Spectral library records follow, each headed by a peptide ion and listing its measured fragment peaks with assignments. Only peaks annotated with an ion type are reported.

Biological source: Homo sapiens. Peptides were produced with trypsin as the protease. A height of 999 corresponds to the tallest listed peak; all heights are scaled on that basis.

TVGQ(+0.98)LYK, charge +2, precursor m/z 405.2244
129.10 231 y1-H2O
130.09 86 y1-NH3
136.08 134 Imm-Y
147.11 158 y1
173.13 999 a2
187.07 63 internal GQ(+0.98)
201.12 137 b2
292.17 25 y2-H2O
300.16 186 internal GQ(+0.98)L
310.18 209 y2
423.26 92 y3
609.32 590 y5
708.39 85 y6
Estimated confidence: 98%

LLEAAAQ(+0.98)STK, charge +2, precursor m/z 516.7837
129.10 999 y1-H2O
130.09 107 y1-NH3
147.11 286 y1
199.18 375 a2
227.18 119 b2
535.27 91 y5
606.31 112 y6
677.35 192 y7
806.39 449 y8
Estimated confidence: 95%

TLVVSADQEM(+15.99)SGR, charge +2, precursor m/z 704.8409
159.08 25 internal SA
171.15 128 internal VV-CO
175.12 70 y1
187.14 679 a2
199.14 65 internal VV
213.16 30 internal LV
215.14 999 b2
232.14 23 y2
286.18 30 internal VVS
296.20 23 b3-H2O
314.21 450 b3
319.17 35 y3
413.28 24 b4
466.21 27 y4
595.25 65 y5
659.31 80 y6-CH4SO
723.31 148 y6
774.34 114 y7-CH4SO
838.33 197 y7
845.37 131 y8-CH4SO
909.38 239 y8
932.41 542 y9-CH4SO
978.40 70 y9-H2O
996.40 827 y9
1031.47 490 y10-CH4SO
1095.47 597 y10
1130.54 188 y11-CH4SO
1194.54 230 y11
Estimated confidence: 99%

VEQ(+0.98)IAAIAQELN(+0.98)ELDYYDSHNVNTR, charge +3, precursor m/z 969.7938
136.08 407 Imm-Y
175.12 465 y1
185.13 217 internal IA
201.12 362 a2
229.12 908 b2
245.08 227 internal N(+0.98)E
256.17 205 internal IAA
259.09 227 internal EQ(+0.98)
358.16 982 b3
371.19 236 internal QEL
603.32 209 y5
613.32 327 b6
942.44 363 y8
1091.49 615 y18^2
1105.51 306 y9
1268.58 245 y10
1383.60 999 y11
1740.76 228 y14
2093.92 446 y17-NH3
2295.06 496 y19
Estimated confidence: 95%

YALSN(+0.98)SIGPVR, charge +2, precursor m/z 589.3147
136.08 990 Imm-Y
157.13 82 internal AL-CO
173.13 35 internal LS-CO
175.12 102 y1
185.13 34 internal AL
201.12 60 internal LS
207.11 535 a2
235.11 493 b2
348.19 44 b3
354.21 23 y3-NH3
371.24 46 y3
411.24 68 y4-NH3
428.26 249 y4
541.35 112 y5
628.38 402 y6
743.40 345 y7
812.42 67 y8-H2O
830.44 999 y8
925.51 51 y9-H2O
943.52 743 y9
1014.56 201 y10
Estimated confidence: 99%

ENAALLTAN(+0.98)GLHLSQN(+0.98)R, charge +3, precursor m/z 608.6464
157.13 99 internal AL-CO
175.12 187 y1
185.13 93 internal AL
199.18 147 internal LL-CO
226.08 183 b2-H2O
227.18 104 internal LL
244.09 232 b2
290.15 98 y2
297.12 405 b3-H2O
315.13 177 b3
368.16 294 b4-H2O
369.14 129 b4-NH3
378.20 168 y6^2
463.25 184 y8^2
505.24 289 y4
618.32 350 y5
755.39 460 y6
868.47 106 y7
925.49 247 y8
1040.51 931 y9
1052.54 146 b11-NH3
1111.55 860 y10
1212.60 999 y11
1325.69 533 y12
1438.77 236 y13
Estimated confidence: 95%